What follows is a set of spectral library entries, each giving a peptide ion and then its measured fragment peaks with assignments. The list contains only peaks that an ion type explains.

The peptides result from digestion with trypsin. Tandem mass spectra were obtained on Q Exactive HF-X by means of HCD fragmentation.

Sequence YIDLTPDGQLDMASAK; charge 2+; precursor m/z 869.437
129.104 : 36 y_1-H2O / 136.078 : 303 immonium Y / 147.115 : 39 y_1 / 197.131 : 27 internal-LT-H2O / 201.126 : 88 y_2-NH3
215.142 : 77 internal-LT / 218.153 : 25 y_2 / 229.121 : 217 internal-ID / 249.163 : 407 a_2 / 277.158 : 180 b_2
305.187 : 74 y_3 / 312.159 : 120 internal-DLT-H2O / 330.171 : 177 internal-DLT / 342.207 : 110 internal-IDL / 376.224 : 37 y_4
392.187 : 564 b_3 / 398.174 : 30 internal-PDGQ / 443.257 : 60 internal-IDLT / 477.278 : 82 a_4 / 505.273 : 73 b_4
507.267 : 109 y_5 / 511.262 : 24 internal-PDGQL / 566.777 : 117 y_11++ / 578.327 : 43 a_5 / 588.311 : 50 b_5-H2O
606.321 : 106 b_5 / 617.304 : 48 y_12++ / 622.293 : 69 y_6 / 626.288 : 57 internal-PDGQLD / 735.377 : 51 y_7
860.426 : 38 prec-H2O++ / 920.463 : 135 y_9 / 1035.492 : 52 y_10 / 1114.533 : 40 y_11-H2O / 1132.545 : 999 y_11
1233.595 : 210 y_12 / 1346.671 : 42 y_13 / 1461.712 : 94 y_14
Est. probability: 99%